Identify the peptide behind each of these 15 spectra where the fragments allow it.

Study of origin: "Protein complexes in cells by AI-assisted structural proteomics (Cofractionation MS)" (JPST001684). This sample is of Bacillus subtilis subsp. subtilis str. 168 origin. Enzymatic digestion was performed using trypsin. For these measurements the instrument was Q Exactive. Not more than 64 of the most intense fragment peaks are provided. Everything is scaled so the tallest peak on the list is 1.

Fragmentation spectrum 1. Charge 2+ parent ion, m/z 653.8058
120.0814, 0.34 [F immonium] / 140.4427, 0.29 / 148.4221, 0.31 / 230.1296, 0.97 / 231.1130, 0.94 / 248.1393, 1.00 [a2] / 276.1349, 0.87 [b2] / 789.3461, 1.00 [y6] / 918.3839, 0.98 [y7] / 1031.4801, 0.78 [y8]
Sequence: QFIENQDEQR, probability 90%

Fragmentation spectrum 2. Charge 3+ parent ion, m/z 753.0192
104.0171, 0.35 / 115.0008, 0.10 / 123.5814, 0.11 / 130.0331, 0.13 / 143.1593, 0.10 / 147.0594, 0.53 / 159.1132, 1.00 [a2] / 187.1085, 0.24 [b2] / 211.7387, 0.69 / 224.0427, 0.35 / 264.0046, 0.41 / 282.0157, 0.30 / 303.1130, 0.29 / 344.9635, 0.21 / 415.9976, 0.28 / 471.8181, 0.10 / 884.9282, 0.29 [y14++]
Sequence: SVC[+71.0371]QFDESLEENEYRPLK, probability 60%

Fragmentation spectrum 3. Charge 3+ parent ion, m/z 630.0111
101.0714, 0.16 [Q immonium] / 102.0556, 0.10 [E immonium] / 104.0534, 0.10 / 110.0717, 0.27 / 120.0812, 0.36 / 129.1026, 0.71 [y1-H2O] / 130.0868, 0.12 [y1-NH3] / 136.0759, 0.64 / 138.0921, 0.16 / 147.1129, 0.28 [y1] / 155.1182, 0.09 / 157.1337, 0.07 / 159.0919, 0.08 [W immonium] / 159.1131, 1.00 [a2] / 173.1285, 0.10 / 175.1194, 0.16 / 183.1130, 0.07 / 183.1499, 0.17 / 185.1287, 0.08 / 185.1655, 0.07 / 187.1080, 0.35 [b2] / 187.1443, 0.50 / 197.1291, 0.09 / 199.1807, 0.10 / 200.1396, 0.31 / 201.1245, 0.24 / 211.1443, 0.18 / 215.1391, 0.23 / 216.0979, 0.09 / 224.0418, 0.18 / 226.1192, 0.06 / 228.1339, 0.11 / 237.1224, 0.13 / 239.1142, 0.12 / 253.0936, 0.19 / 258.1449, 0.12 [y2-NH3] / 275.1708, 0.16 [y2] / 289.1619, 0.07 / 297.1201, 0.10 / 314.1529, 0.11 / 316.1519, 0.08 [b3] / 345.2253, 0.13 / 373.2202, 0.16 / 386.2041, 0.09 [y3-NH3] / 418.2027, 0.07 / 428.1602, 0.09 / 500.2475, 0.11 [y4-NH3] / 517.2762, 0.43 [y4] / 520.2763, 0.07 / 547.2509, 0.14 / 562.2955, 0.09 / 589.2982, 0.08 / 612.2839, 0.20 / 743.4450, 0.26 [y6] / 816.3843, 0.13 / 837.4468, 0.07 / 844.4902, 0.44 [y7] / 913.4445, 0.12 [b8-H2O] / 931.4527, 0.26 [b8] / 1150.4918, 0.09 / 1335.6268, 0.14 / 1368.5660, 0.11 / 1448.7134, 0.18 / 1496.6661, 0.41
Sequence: SVEWKETAITILNQQK, probability 99%

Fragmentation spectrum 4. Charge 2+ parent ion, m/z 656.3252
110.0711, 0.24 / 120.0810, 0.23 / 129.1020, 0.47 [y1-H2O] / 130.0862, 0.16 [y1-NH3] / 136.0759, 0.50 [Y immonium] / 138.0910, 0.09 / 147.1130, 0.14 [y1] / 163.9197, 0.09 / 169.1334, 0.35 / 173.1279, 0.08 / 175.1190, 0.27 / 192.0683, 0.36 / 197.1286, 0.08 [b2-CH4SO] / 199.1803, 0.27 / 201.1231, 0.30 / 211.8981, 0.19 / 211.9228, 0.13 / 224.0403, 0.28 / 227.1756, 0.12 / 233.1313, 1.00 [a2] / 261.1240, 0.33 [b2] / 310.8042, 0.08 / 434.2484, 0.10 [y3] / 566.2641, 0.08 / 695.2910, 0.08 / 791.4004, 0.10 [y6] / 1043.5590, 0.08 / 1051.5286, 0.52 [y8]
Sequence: M(ox)LPYIEDMRK, probability 90%

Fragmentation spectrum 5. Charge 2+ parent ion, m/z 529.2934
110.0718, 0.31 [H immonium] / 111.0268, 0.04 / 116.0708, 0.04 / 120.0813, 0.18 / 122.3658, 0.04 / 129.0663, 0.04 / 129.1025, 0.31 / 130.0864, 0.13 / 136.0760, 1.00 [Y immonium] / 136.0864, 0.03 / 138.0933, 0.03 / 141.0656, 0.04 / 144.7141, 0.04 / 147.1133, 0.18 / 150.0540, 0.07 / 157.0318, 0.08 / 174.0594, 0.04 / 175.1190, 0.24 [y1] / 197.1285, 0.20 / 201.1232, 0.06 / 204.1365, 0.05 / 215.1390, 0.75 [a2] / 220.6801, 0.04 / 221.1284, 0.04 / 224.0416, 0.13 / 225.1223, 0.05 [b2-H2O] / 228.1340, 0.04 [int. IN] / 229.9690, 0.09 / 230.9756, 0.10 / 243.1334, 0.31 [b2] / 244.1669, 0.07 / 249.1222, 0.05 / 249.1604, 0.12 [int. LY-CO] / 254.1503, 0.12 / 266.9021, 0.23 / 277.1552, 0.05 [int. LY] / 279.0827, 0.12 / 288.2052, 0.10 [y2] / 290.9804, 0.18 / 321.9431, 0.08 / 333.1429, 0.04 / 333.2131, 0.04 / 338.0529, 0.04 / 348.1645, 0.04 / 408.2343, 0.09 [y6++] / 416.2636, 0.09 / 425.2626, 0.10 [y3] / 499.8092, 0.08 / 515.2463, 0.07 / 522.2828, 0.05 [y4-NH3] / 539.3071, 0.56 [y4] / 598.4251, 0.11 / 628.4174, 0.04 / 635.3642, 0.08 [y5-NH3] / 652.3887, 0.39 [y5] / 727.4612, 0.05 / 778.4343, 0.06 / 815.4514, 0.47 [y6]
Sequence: ELYINHLR, probability 99%

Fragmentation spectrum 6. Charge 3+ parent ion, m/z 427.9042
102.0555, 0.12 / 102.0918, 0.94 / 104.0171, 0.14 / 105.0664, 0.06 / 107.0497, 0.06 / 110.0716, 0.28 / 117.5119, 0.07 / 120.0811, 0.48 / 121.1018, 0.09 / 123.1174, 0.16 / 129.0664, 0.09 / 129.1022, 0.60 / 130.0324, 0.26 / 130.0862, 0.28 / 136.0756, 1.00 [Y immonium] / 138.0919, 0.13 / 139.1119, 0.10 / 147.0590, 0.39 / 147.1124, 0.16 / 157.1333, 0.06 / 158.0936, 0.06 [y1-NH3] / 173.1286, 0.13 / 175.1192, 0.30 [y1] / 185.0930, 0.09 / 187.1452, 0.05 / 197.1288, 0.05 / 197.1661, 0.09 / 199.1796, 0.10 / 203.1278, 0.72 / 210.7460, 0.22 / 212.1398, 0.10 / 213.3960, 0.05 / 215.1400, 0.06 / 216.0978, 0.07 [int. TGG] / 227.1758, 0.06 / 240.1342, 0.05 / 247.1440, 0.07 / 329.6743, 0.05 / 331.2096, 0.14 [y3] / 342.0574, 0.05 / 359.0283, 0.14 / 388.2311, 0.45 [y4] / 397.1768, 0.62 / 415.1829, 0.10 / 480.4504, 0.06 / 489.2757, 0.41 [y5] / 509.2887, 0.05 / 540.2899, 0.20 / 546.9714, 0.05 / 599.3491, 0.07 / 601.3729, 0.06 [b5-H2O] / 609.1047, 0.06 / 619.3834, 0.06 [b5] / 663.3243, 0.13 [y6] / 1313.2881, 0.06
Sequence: KILTYC[+71.0371]TGGVR, probability 90%

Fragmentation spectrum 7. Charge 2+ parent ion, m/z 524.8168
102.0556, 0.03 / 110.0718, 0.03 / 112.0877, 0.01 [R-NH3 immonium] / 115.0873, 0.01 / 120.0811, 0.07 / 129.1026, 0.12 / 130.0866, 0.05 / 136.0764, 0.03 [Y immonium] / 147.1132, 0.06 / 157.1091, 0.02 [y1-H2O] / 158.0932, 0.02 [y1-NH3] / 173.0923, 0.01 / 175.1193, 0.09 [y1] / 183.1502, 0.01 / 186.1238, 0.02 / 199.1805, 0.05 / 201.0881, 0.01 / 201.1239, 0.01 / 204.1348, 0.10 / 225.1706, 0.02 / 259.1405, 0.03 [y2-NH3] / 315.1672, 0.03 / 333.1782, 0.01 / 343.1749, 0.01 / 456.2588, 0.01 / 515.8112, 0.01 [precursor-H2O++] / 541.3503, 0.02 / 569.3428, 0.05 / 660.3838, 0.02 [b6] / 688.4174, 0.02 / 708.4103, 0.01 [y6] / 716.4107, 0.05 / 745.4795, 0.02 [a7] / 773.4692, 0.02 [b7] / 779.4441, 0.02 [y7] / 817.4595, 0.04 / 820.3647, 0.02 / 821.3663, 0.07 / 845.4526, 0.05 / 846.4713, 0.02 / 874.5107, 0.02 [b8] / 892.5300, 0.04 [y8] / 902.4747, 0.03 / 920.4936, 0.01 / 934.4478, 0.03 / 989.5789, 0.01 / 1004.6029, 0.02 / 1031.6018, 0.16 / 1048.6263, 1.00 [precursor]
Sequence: RLAYVGITR, probability 90%

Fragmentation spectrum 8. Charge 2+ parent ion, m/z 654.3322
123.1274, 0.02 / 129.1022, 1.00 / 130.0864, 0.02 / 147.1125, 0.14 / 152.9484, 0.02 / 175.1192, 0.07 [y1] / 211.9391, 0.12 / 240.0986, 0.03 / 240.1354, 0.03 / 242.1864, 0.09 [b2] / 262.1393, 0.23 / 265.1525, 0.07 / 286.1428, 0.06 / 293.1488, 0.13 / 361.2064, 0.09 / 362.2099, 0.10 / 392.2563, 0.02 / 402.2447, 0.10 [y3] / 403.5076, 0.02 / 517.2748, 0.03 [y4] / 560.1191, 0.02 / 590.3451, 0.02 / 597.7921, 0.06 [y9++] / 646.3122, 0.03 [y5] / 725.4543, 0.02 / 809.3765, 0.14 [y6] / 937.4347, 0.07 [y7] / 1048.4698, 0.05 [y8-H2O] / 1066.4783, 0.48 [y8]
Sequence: IKEQYEDVQR, probability 99%

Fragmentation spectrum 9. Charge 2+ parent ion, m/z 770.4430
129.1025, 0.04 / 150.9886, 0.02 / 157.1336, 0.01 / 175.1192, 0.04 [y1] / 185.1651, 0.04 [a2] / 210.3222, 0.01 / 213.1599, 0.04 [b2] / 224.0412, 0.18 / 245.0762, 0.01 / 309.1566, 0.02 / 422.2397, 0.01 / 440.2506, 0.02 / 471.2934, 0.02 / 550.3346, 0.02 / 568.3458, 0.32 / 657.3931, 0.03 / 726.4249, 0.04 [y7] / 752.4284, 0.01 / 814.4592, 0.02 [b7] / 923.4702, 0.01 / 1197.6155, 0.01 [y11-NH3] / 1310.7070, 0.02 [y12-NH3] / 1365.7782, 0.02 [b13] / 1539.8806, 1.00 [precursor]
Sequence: IVLC[+71.0371]TGRPIGGVQR, probability 60%

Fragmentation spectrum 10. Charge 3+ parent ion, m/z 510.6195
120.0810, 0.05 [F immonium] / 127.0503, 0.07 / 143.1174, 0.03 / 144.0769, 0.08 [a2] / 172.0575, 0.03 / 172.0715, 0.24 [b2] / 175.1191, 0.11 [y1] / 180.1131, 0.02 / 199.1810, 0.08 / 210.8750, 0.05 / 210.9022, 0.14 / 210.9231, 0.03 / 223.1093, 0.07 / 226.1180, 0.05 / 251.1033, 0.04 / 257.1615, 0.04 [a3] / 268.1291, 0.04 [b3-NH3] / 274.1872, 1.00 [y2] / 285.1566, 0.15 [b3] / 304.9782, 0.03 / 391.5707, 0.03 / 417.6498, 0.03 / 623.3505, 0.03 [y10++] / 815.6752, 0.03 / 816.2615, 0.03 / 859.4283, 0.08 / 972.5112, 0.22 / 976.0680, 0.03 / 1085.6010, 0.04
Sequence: NGLLIRFPETDVR, probability 90%

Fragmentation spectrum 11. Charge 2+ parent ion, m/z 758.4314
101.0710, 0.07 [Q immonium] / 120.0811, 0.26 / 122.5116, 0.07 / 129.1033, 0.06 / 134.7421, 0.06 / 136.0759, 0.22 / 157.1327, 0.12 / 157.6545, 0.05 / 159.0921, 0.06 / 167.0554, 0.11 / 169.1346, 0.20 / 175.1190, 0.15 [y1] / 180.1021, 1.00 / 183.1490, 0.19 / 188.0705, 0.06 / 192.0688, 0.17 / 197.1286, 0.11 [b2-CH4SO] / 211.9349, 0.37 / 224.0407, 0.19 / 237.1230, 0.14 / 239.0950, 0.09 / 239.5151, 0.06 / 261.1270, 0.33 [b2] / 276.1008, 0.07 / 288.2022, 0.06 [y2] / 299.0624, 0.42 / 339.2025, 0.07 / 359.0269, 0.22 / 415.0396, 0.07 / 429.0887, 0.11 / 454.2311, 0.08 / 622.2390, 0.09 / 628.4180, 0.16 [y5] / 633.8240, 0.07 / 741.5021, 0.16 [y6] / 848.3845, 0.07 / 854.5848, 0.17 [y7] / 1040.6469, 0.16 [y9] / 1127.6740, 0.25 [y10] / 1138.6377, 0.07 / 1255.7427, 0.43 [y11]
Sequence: LM(ox)QSGEIINLILR, probability 50%; LM(ox)QSGEIINLIIR, probability 50%

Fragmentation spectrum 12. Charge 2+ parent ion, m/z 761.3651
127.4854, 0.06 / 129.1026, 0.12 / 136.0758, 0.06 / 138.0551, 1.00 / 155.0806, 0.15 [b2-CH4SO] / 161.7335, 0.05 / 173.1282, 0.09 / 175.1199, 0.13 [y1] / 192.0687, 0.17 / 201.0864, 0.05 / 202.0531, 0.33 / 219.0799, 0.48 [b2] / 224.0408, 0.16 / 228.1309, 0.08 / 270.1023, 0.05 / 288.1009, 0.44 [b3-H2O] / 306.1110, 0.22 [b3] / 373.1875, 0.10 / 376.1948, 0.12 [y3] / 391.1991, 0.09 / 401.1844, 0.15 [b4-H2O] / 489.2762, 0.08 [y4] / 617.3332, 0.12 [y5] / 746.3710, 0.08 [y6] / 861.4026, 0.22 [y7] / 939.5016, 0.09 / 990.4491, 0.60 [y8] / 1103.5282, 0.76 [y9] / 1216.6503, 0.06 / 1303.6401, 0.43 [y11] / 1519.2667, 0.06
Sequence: AM(ox)SILEDEQLSNR, probability 99%

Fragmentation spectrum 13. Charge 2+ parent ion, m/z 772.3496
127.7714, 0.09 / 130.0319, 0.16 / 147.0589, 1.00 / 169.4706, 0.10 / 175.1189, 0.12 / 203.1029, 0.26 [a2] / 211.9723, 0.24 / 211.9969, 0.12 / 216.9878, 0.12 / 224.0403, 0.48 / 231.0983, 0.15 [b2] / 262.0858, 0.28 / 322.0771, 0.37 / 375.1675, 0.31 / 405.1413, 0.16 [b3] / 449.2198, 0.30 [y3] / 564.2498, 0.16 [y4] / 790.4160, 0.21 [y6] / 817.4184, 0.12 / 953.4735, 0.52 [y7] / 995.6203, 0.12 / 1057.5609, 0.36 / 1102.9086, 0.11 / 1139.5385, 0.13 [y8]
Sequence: TEC[+71.0371]WYIIDC[+71.0371]QK, probability 90%

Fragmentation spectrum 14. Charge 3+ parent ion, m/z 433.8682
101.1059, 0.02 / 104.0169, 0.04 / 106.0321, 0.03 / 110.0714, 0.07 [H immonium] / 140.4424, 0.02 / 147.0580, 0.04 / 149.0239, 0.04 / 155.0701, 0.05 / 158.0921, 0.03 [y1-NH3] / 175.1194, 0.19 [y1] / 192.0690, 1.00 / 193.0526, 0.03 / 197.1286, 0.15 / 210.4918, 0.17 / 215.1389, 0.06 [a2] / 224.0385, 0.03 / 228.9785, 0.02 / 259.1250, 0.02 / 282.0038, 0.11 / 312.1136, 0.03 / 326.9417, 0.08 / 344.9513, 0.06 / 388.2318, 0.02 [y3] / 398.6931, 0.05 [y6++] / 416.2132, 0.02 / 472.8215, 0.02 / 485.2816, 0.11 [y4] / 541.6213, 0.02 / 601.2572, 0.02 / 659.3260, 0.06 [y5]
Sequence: ELSC[+71.0371]HC[+71.0371]PNVR, probability 90%

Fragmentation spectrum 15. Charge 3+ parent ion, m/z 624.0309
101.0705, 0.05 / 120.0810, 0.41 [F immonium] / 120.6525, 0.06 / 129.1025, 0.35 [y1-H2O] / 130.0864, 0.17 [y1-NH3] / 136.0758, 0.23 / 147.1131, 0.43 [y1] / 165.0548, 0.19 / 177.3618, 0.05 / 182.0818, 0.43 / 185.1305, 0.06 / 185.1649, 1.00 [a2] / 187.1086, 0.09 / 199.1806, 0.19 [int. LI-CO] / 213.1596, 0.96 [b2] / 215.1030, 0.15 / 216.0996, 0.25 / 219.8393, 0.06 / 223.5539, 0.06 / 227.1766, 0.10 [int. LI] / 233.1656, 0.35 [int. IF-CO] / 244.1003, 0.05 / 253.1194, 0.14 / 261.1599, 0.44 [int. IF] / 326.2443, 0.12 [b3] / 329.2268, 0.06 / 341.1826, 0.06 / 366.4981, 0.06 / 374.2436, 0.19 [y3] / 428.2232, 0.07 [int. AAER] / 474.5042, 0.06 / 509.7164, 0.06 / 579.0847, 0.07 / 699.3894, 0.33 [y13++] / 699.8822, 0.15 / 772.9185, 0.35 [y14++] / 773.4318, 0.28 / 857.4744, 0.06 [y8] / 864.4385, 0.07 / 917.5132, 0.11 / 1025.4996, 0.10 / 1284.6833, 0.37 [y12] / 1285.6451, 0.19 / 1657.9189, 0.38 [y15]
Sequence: VLIFLAAERPGELSNIK, probability 90%